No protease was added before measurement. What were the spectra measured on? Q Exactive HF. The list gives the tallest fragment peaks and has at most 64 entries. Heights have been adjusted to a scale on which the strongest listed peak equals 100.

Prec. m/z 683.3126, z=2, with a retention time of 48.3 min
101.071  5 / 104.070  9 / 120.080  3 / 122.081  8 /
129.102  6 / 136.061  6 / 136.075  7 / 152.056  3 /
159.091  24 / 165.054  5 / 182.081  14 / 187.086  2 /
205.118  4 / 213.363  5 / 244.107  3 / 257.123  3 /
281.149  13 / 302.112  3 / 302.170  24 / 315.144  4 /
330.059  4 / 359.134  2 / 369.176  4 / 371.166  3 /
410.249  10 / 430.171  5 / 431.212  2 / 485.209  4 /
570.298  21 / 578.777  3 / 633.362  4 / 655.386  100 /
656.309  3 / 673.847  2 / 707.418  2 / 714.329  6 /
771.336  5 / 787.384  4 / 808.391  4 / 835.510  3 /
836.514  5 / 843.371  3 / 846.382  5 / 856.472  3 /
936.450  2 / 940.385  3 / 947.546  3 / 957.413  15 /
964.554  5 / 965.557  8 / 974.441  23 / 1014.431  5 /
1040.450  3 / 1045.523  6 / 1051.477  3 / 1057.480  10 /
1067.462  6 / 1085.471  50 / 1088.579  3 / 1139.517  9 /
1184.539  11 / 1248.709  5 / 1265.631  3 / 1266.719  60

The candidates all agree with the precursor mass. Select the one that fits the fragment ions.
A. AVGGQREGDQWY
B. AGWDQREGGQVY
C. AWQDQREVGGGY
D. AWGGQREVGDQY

It is B, AGWDQREGGQVY. The matched b and y ions number 2 for A, 12 for B, 3 for C and 4 for D.

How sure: 0.99
Interpreted peaks:
b10: 1085.471
imm W: 159.091
b9: 957.413
y1: 182.081
y2: 281.149
b11: 1184.539
a10: 1057.480
imm Y: 136.075
b10-H2O: 1067.462
b6: 714.329
b4: 430.171
a2: 101.071
y7: 808.391
b3: 315.144
y9: 1051.477
b7: 843.371
b9-NH3: 940.385
int GWD: 359.134
y8: 936.450